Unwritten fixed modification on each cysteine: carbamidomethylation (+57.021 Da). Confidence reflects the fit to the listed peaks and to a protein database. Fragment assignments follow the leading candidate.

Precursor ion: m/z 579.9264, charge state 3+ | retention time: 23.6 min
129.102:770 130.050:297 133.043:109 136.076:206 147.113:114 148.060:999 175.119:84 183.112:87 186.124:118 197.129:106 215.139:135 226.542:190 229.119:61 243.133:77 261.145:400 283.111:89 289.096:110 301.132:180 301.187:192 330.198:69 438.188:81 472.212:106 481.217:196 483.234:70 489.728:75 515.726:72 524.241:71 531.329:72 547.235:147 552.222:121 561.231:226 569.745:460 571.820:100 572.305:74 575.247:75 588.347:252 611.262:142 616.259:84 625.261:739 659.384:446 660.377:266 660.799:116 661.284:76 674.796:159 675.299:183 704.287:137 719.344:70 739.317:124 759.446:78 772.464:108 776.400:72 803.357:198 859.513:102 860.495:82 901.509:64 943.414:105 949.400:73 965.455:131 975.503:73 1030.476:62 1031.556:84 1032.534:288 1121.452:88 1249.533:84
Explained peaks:
- 148.060: y1
- 261.145: y2
- 301.132: b2
- 438.188: b3
- 575.247: b4
- 704.287: b5
- 803.357: b6
- 481.217: b8^2
- 1121.452: b9
- 561.231: b9^2
- 625.261: b10^2
- 674.796: b11^2
- 739.317: b12^2
- 130.050: y1-18
- 243.133: y2-18
- 943.414: b8-18
- 472.212: b8-18^2
- 552.222: b9-18^2
- 616.259: b10-18^2
- 229.119: EV internal
- 289.096: CQ internal
- 133.043: imm C(cam)
- 136.076: imm Y
- 675.299: b11^2 iso1
Candidate: YHHHEVGTCQVEIE [99%]
PTMs: only the fixed ones
Calculated monoisotopic mass: 1736.7577 Da
Matched intensity: 47%
Bond coverage: 11 of 13
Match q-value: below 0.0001
Organism: Fervidobacterium pennivorans
Order not fixed by the main ion series: Y1-H2, G7-T8

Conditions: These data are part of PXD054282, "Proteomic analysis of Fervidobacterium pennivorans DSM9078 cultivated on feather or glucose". The sample analysed here came from Fervidobacterium pennivorans DSM 9078. Experimental condition: strain: DSM 9078; genome: CP003260. Proteins were proteolysed with trypsin. Mass spectrometer: Orbitrap Exploris 480.